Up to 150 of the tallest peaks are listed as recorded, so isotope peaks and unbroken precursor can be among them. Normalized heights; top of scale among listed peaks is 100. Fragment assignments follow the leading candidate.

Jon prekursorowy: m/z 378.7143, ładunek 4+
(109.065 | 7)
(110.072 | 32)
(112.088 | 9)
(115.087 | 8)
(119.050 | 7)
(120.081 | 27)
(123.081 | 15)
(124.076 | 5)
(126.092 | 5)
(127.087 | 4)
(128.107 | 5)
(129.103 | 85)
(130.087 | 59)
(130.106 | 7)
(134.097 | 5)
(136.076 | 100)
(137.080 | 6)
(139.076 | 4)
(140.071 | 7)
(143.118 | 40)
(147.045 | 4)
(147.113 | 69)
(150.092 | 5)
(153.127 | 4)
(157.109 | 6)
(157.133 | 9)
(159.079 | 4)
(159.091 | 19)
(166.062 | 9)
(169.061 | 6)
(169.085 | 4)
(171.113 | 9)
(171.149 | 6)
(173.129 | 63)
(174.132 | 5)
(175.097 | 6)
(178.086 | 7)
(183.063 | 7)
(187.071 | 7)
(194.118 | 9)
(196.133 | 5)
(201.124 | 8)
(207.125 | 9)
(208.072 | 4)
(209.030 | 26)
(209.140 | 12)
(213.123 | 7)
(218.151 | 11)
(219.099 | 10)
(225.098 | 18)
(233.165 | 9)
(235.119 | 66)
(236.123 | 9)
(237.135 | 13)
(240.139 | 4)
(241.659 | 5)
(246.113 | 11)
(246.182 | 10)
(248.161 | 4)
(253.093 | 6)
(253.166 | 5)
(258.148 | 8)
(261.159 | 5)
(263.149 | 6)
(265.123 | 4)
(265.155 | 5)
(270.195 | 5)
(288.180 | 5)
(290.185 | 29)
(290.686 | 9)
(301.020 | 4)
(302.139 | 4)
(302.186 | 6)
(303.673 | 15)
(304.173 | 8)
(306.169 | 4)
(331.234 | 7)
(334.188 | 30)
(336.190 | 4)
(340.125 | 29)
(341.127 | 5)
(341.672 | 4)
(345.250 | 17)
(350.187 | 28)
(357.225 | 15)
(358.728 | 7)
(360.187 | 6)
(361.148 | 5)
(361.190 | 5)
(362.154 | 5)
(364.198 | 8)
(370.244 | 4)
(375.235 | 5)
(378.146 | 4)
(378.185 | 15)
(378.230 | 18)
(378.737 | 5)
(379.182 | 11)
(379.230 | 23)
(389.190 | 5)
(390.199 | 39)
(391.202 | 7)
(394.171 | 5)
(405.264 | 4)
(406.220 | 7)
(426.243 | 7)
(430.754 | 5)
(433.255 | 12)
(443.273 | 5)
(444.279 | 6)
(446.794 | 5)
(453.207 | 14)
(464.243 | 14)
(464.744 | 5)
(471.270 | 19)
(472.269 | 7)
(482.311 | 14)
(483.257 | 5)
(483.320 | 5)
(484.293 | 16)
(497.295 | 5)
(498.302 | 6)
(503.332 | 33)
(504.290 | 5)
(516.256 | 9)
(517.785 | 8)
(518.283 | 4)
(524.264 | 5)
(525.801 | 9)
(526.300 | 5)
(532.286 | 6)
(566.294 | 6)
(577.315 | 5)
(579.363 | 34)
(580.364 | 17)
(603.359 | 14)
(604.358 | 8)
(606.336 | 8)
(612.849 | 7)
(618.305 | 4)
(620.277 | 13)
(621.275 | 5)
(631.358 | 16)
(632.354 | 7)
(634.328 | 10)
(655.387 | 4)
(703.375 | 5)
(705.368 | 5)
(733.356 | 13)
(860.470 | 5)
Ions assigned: y1 at 147.113; y2 at 246.182; y3 at 345.250; y3 2+ at 173.129; y4 at 482.311; y4 2+ at 241.659; y5 at 579.363; y5 2+ at 290.185; y7 2+ at 375.235; b2 at 201.124; b3 at 357.225; b4 at 471.270; b5 at 634.328; y1-H2O at 129.103; y1-NH3 at 130.087; y8-H2O 2+ at 430.754; a4 at 443.273; a5 at 606.336; int. PHV at 334.188; int. PHVV at 433.255; Imm-H at 110.072; Imm-R-NH3 at 112.088; Imm-Y at 136.076; y1-H2O M+1 at 130.106; Imm-Y M+1 at 137.080; y5 2+ M+1 at 290.686; b4 M+1 at 472.269; y5 M+1 at 580.364
Peptide call: SLRNYEGLPHVVK (confidence 99%)
Mods: none
Formula: C68H110N20O19
Precursor error: +1.6 ppm
Share of listed intensity explained: 38%
Backbone bonds with an ion: 10 of 12
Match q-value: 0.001
Organism: Nitrospira moscoviensis

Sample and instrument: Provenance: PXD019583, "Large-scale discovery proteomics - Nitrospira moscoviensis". The sample originates from Nitrospira moscoviensis. Enzyme: trypsin. Instrument = Q Exactive.